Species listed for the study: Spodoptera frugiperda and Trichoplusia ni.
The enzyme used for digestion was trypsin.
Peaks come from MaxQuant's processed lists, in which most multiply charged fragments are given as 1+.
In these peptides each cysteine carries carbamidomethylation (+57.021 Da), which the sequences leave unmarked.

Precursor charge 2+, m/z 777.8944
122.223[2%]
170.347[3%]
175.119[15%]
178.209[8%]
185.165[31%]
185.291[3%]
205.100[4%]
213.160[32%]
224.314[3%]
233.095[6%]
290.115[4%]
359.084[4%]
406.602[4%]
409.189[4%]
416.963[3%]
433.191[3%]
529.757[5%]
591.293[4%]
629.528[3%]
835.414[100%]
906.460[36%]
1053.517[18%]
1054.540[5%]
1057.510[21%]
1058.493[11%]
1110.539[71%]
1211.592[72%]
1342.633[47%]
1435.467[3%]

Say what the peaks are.
175.119 y1 +R, 591.293 y5, 835.414 y7 +PF, 906.460 y8 +A, 1053.517 y9 +F, 1110.539 y10 +G, 1211.592 y11 +T, 1342.633 y12 +M, 213.160 b2 +VL, 185.165 a2, 205.100 int. MT-CO, 233.095 int. MT, 290.115 int. MTG, 433.191 int. PFGM

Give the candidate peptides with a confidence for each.
VLMTGFAPFGMIDR
Match probability: 99%

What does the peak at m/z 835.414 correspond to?
The peak at m/z 835.414 comes from y7, that is, the last 7 residues (PFGMIDR), charge 1+.

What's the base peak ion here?
The peak at m/z 835.414 is y7: the last 7 residues (PFGMIDR), charge 1+.

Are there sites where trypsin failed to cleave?
Zero.

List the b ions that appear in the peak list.
b2.